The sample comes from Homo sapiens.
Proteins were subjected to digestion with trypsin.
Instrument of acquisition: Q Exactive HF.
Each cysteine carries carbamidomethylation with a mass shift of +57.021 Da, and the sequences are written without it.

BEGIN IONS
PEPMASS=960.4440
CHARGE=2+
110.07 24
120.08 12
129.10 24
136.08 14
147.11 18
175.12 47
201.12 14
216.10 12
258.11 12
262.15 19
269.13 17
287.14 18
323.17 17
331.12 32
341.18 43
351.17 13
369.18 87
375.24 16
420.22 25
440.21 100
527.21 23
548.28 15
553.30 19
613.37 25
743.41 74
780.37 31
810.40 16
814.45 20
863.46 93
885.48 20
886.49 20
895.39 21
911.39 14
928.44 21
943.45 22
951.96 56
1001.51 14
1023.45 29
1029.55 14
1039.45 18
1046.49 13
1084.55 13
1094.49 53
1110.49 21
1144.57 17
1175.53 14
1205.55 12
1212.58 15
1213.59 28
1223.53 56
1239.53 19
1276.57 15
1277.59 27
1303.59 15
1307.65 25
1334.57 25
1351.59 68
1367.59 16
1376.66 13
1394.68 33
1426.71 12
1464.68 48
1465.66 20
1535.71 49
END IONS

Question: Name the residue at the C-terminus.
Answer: That is arginine (R).

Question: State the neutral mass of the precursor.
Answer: Applying (m/z − 1.00728) × 2 yields 1918.873 Da.

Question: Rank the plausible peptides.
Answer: [-17.0265]-QGTVALQEAQDTM[+15.9949]QGTSR, very high

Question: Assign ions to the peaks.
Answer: 175.12 = y1; 262.15 = y2; 420.22 = y4; 548.28 = y5; 911.39 = y8; 1039.45 = y9; 1110.49 = y10; 1239.53 = y11; 1367.59 = y12; 369.18 = b4; 440.21 = b5; 553.30 = b6; 810.40 = b8; 1046.49 = y10-CH4SO; 1175.53 = y11-CH4SO; 1303.59 = y12-CH4SO; 351.17 = b4-H2O; 341.18 = a4; 928.44 = precursor-CH4SO 2+; 269.13 = internal QGT-H2O; 287.14 = internal QGT

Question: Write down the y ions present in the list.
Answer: y1, y2, y4, y5, y8, y9, y10, y11 and y12.